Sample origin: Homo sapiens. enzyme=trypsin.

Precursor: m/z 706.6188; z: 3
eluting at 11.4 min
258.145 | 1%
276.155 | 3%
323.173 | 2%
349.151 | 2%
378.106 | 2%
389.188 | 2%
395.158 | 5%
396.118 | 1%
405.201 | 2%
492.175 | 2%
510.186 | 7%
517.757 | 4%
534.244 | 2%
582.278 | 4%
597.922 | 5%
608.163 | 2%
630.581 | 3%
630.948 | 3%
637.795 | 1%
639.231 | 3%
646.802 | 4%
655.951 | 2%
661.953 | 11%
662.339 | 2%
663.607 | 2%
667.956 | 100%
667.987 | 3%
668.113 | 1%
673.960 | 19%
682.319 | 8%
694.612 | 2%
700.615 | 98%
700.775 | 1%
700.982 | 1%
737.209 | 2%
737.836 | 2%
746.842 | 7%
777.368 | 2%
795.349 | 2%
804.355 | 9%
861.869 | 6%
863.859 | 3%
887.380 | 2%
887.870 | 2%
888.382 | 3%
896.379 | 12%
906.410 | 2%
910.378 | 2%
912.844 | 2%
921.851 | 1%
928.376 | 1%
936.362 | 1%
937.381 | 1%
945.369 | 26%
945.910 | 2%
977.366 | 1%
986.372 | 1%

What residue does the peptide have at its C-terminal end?
Lysine (K)

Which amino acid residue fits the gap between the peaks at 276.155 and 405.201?
The gap comes to 129.046. The residue that fits is glutamate (E), residue mass 129.043.

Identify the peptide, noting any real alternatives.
{"EVS(+79.97)DDEAEEKEDKEEEK": "firm"}

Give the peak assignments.
276.155 is y2 +EK; 405.201 is y3 +E; 534.244 is y4 +E; 662.339 is y5 +K; 777.368 is y6 +D; 389.188 is y6++; 906.410 is y7 +E; 517.757 is y8++ +K; 582.278 is y9++ +E; 646.802 is y10++ +E; 682.319 is y11++ +A; 746.842 is y12++ +E; 804.355 is y13++ +D; 861.869 is y14++ +D; 945.369 is y15++ +S(+79.97); 630.581 is y15+++; 663.607 is y16+++ +V; 396.118 is b3 +EVS(+79.97); 921.851 is b15++; 986.372 is b16++ +E; 258.145 is y2-H2O; 637.795 is y10-H2O++; 737.836 is y12-H2O++; 795.349 is y13-H2O++; 896.379 is y15-H3PO4++; 936.362 is y15-H2O++; 945.910 is y16-H3PO4++; 378.106 is b3-H2O; 608.163 is b5-H2O; 737.209 is b6-H2O; 912.844 is b15-H2O++; 937.381 is b16-H3PO4++; 977.366 is b16-H2O++; 673.960 is prec-H3PO4+++; 700.615 is prec-H2O+++